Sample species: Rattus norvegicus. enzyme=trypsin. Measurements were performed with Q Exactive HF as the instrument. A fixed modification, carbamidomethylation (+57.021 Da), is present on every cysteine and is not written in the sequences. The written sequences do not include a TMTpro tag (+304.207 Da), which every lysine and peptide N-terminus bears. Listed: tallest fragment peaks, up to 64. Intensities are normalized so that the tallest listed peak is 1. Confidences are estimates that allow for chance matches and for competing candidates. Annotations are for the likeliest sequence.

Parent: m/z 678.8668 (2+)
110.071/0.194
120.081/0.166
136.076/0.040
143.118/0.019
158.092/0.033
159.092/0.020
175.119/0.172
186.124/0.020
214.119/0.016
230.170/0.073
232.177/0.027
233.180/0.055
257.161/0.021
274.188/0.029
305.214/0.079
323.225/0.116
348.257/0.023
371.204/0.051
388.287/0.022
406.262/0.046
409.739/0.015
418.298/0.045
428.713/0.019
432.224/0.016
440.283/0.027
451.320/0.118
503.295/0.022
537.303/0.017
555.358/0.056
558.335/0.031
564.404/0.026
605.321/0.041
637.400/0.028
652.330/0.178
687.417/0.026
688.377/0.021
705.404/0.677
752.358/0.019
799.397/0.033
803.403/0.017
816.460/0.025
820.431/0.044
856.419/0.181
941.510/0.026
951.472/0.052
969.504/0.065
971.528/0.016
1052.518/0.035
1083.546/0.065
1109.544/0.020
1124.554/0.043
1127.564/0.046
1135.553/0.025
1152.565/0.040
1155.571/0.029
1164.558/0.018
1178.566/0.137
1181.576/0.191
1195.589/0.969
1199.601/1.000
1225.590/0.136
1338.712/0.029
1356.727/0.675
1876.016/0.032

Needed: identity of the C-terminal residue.
It is arginine (R).

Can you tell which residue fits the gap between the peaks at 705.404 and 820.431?
Difference 115.027, in line with aspartate (D) (residue mass 115.027).

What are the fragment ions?
y1 175.12, y2 274.19, y5 558.34, y6 705.40, y7 820.43, y8 951.47, b1 406.26, b2 537.30, b3 652.33, b4 799.40, b5 856.42, b6 969.50, b7 1083.55, y1-NH3 158.09, y2-NH3 257.16, y3-NH3 371.20, y6-NH3 688.38, y7-NH3 803.40, a6 941.51, p 1356.73, int(FGLN) 432.22, imm. F 120.08, whole tag 305.21

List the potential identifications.
TMDFGLNVR
Assignment confidence: very high

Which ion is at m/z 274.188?
Ion y2 is the peak at m/z 274.188: the last 2 residues (VR), charge 1+.

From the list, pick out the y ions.
y1, y2, y5, y6, y7 and y8.